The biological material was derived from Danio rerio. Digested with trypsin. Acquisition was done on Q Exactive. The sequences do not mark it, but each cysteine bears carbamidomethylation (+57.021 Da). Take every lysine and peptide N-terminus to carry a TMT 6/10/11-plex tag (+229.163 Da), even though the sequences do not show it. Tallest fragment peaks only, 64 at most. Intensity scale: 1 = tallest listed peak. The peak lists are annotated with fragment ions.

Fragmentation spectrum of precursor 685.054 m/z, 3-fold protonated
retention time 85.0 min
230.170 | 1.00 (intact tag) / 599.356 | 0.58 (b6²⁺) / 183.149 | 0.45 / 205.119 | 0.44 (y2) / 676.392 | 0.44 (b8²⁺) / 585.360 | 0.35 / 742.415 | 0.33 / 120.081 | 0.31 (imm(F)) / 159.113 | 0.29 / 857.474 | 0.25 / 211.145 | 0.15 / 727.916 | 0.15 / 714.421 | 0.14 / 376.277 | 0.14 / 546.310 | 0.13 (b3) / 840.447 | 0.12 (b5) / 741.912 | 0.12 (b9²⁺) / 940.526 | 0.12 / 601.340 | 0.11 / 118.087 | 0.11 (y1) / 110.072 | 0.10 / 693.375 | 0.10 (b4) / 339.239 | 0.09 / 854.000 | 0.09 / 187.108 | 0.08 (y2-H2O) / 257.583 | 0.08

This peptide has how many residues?
A total of 15 residues.

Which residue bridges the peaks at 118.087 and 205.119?
The residue mass of serine (S) is 87.032, which matches the gap of 87.032.

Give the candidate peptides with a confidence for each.
TSQFFKPGMPLGVSV
Probability: 99%
Competing matches: -

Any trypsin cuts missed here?
No missed cleavages.

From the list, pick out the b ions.
b3, b4, b5, b6, b8 and b9.

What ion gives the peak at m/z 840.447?
You are looking at b5 at m/z 840.447, which corresponds to the first 5 residues (TSQFF), charge 1+.